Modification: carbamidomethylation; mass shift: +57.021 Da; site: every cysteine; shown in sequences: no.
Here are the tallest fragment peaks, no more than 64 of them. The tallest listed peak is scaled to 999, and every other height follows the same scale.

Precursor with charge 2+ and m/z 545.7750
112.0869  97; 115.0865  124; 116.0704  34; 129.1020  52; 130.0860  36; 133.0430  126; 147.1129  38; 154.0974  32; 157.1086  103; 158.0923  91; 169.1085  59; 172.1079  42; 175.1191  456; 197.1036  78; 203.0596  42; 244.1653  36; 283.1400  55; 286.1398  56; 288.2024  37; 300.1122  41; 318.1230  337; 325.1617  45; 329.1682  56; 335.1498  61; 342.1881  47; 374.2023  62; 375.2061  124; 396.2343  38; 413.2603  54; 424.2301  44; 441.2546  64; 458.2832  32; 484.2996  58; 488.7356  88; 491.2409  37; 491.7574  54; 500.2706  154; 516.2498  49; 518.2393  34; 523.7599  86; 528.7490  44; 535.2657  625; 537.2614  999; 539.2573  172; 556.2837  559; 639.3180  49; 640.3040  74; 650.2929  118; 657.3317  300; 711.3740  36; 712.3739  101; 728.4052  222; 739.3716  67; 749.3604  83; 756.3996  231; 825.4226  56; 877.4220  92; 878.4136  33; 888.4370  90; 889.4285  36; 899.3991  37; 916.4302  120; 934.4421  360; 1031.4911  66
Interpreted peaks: y1 +R at 175.1191, y2 +C at 335.1498, y4 +TV at 535.2657, y5 +D at 650.2929, y6 +V at 749.3604, y7 +Q at 877.4220, y8 +G at 934.4421, b3 +RGQ at 342.1881, b4 +V at 441.2546, b5 +D at 556.2837, b6 +T at 657.3317, b6^2 at 329.1682, b7 +V at 756.3996, b8 +C at 916.4302, y1-18 at 157.1086, y1-17 at 158.0923, y2-17 at 318.1230, y4-17 at 518.2393, b2-17 at 197.1036, b3-17 at 325.1617, b4-17 at 424.2301, b5-17 at 539.2573, b6-18 at 639.3180, b6-17 at 640.3040, b7-17 at 739.3716, b8-17 at 899.3991, a4 at 413.2603, a7 at 728.4052, a8 at 888.4370, precursor-17^2 at 537.2614, imm R-17 at 112.0869, imm C(cam) at 133.0430
Putative peptide: RGQVDTVCR
How sure: 0.99
Runners-up: none close
Mods: only the fixed ones | Calculated monoisotopic mass: 1089.5349 Da | Error: +0.5 ppm | Bond coverage: 8 of 8 | Order not fixed by the main ion series: none

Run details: Organism: Homo sapiens. For these spectra the fragmentation method was HCD.